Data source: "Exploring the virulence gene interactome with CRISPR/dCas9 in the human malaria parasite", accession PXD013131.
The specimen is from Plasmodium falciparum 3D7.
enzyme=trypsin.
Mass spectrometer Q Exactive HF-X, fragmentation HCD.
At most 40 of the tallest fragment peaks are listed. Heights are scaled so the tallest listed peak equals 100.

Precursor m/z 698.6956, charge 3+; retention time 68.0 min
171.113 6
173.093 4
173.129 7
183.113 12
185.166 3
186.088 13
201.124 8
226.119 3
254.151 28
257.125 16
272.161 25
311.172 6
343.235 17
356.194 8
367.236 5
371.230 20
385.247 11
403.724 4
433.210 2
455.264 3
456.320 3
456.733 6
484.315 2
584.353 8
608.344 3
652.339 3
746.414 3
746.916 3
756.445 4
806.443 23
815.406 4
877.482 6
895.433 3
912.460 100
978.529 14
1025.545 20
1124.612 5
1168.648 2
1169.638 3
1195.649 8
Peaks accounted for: y5 608.344, y7 +PT 806.443, y7²⁺ 403.724, y8 +A 877.482, y9 +T 978.529, b2 +AN 186.088, b3 +A 257.125, b4 +V 356.194, b5 +V 455.264, int(PTSF) 433.210
Peptide call: ANAVVDSGTSTITAPTSFLNK - 90%
Mods: none
Calculated monoisotopic mass: 2093.0641 Da
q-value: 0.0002
Taxon: Plasmodium falciparum
Order not shown by the fragments: A1-N2, D6-I12, P15-T16, S17-K21
Likely also present: VTAVIPYLNYSR, charge 2, m/z 698.38; its peaks: b2 201.124, b3 272.161, b4 371.230, b5 484.315, y5 652.339, y6 815.406, y7 912.460, y8 1025.545, y9 1124.612, y10 1195.649